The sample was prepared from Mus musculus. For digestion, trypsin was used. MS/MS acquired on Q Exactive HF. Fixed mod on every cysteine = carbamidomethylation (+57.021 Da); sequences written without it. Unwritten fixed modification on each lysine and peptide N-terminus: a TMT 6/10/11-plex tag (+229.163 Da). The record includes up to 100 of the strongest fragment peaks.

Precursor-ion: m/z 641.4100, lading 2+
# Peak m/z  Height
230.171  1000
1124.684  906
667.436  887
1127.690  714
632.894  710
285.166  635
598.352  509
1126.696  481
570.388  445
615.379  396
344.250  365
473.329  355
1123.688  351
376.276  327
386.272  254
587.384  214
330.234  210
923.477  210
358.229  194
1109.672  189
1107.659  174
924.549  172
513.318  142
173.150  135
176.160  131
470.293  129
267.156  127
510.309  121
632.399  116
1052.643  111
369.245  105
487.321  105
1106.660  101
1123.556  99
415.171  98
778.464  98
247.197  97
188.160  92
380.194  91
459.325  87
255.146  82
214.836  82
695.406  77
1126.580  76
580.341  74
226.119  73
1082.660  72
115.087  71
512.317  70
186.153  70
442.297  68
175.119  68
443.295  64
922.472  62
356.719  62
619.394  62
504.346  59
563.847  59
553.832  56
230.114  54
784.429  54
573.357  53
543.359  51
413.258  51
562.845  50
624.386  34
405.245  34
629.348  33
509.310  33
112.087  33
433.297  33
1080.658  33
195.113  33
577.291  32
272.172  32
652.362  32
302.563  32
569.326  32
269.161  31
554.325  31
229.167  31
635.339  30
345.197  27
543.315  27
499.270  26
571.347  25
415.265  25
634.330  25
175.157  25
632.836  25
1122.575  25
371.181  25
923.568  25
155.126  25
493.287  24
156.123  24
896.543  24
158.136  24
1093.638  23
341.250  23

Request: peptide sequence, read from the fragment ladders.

At charge 2+, a precursor m/z of 641.4100 gives a neutral mass of 1280.805 Da.

y ladder, read from the C-terminal end, beginning with water plus a proton (19.018):
y1 376.276: +357.258 = K(+229.16)
y2 473.329: +97.053 = P
y3 570.388: +97.059 = P
y4 667.436: +97.048 = P
y6 896.543: +229.107 = a gap (could be Q + T, in either order)
From: last y ion; to: whole peptide (MH+); difference: 385.27 = R with the terminal +229.16

b ladder from the N-terminus, baseline proton = 1.007:
b1 386.272: +385.265 = R with the terminal +229.16
b2 487.321: +101.049 = T
b3 615.379: +128.058 = Q

The peptide comes out as RTQPPPK, calculated mass 1280.797 Da.

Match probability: 0.99
Ion assignments:
ion	m/z
imm R-NH3	112.087
whole tag	230.171
b4++	356.719
y1	376.276
b1	386.272
b5++	405.245
a2	459.325
b2-NH3	470.293
y2	473.329
b2	487.321
y3	570.388
a3	587.384
b3-NH3	598.352
b3	615.379
precursor-H2O++	632.399
precursor-NH3++	632.894
y4	667.436
b4-NH3	695.406
y5-NH3	778.464
y6	896.543